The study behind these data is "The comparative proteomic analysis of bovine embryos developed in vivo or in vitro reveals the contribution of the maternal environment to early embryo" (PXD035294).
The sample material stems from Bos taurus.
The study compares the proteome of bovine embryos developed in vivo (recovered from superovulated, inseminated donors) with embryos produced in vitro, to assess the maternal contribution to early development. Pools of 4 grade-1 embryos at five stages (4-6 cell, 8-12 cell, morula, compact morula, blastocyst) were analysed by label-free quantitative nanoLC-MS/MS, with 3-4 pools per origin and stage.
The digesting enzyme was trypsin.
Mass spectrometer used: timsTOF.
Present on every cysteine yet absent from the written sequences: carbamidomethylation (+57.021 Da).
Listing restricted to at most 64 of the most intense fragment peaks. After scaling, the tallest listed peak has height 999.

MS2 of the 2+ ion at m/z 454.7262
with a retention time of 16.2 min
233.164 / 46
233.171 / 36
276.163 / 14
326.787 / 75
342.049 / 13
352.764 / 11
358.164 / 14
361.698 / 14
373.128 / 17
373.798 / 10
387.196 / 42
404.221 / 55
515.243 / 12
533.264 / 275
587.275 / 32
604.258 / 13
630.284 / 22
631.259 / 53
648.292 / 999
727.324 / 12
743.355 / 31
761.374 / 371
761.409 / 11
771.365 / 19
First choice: FQDEKNK (very low)
Precursor neutral mass: 907.438 Da
Ion assignments:
- b5-H2O, 630.284
- b5, 648.292
- y6-H2O, 743.355
- y6, 761.374